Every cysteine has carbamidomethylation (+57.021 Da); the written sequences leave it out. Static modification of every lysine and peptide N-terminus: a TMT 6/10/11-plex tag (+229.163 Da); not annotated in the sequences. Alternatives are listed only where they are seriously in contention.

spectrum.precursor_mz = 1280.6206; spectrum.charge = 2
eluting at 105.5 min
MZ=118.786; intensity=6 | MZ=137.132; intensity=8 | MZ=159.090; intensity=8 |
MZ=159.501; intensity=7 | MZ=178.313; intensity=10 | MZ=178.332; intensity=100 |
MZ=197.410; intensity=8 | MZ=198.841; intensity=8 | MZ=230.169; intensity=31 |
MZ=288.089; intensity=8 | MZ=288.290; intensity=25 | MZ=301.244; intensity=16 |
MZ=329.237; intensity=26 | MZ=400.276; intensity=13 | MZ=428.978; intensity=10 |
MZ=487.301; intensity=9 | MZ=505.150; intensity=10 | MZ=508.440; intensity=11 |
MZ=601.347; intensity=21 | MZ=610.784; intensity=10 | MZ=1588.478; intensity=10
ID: VASNPYTWFTMEALEETWR, 60%
Annotated peaks: 329.237 [b1+], 400.276 [b2+], 487.301 [b3+], 601.347 [b4+], 301.244 [a1+], 159.090 [immonium W], 230.169 [intact tag]

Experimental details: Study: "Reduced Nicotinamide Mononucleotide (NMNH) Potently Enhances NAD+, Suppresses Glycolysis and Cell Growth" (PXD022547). The sample is from Homo sapiens. Sample details: material: cultured cells. Digest: trypsin. Fragmentation by HCD; spectra measured on Orbitrap Fusion Lumos.